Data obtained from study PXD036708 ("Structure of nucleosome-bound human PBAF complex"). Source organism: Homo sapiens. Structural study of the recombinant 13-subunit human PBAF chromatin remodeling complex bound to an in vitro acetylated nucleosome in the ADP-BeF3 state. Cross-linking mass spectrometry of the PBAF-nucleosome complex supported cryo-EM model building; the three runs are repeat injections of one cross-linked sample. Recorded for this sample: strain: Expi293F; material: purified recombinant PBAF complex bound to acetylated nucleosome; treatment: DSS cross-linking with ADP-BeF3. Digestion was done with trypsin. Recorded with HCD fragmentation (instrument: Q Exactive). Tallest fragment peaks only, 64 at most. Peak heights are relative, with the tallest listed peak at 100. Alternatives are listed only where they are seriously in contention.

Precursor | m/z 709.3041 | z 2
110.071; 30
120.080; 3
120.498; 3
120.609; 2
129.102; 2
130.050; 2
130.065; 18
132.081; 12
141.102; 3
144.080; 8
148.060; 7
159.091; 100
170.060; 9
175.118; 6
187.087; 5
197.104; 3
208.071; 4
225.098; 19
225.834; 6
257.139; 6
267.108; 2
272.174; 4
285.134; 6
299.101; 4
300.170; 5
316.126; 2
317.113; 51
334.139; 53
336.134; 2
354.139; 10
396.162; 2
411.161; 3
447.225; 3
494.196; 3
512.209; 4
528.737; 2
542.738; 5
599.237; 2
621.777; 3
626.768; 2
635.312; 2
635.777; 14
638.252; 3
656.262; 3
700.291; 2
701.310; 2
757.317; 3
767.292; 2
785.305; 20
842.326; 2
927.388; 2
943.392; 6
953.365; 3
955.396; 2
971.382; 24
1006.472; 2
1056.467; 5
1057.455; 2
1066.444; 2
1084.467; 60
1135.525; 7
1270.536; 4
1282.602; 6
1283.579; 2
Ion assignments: imm. H at 110.07; y1-H2O at 130.05; y1 at 148.06; imm. W at 159.09; a2 at 197.10; b2 at 225.10; internal HE at 267.11; internal WI-CO at 272.17; internal WI at 300.17; y2-H2O at 316.13; y2 at 334.14; b3 at 354.14; b4 at 411.16; y3 at 447.23; b5-H2O at 494.20; b5 at 512.21; b10++ at 542.74; b6 at 599.24; b11-H2O++ at 626.77; b11++ at 635.78; b7-H2O at 638.25; b7 at 656.26; precursor-H2O++ at 700.29; b8-H2O at 767.29; b8 at 785.31; a9 at 943.39; b9-H2O at 953.37; b9 at 971.38; a10 at 1056.47; b10 at 1084.47; b11 at 1270.54
Candidate sequences: {"SHEGTSGEWIWE": "confident"}
Modifications: none
Chemical formula: C63H84N16O22
Calculated mass: 1416.5946 Da
Order not shown by the fragments: S1-H2